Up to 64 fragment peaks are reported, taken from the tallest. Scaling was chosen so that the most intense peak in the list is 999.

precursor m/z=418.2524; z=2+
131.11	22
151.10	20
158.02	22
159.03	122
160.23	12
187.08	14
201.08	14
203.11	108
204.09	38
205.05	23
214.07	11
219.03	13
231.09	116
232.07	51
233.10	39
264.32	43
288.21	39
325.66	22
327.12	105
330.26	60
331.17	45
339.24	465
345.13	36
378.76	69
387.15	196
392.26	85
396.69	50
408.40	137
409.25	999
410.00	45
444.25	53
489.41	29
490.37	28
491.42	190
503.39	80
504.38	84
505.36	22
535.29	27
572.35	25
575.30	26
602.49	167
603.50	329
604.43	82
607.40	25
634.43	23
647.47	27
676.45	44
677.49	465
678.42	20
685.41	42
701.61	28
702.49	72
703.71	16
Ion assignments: 151.10 y1; 264.32 y2; 392.26 y3; 491.42 y4; 677.49 y5; 339.24 y5^2; 345.13 b3; 444.25 b4; 572.35 b5; 685.41 b6; 327.12 b3-18; 131.11 a2; 409.25 prec-18^2; 678.42 y5 iso1
Possible sequences: {"GTWVQLK(+4.03)": 0.99}
PTMs: a SILAC label on K7
Molecular formula: C39H58[2H]4N10O10
Error: +0.1 ppm
Cleavages seen: 5 of 6
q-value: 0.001
Source protein: Large ribosomal subunit protein eL21 (RPL21, P46778)
Protein positions: 123-129
Protein's organism: Homo sapiens
Neutral mass: 834.490 Da

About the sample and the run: Sampled organism(s): Homo sapiens. Sample details: strain: Flp-In T-REx 293; material: cells; time: 3 h induction. Proteolysis: trypsin. MS used: LTQ Orbitrap Elite. MS2 resolution: low (0.5 m/z tolerance).